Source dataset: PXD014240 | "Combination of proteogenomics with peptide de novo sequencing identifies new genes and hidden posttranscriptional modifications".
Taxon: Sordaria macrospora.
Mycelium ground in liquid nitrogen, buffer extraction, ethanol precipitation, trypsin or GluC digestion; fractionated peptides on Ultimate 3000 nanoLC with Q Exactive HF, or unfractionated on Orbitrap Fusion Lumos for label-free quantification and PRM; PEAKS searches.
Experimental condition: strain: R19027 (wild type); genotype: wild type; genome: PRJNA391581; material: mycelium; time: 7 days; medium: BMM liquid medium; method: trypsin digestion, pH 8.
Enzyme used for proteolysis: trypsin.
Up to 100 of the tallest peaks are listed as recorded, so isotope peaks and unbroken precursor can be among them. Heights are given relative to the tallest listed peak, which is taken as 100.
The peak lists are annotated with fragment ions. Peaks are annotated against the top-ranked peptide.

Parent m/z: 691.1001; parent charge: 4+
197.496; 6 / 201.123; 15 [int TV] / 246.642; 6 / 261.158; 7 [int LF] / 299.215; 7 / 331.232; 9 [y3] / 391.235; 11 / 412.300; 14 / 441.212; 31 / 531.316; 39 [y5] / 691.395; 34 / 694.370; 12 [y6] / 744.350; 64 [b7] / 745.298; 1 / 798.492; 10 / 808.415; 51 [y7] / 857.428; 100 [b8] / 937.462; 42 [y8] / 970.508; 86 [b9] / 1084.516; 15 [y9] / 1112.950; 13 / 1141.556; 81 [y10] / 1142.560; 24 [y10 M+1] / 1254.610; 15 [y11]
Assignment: KTVNGEDILFAMTSLGFENYAEALK (strong, 90%)
Mods: none
Theoretical neutral mass: 2760.3680 Da
Precursor mass error: +1.2 ppm
Matched intensity: 81%
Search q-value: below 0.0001
Neutral mass: 2760.371 Da
Order not fixed by the main ion series: K1-D7, F10-S14, A21-E22, A23-K25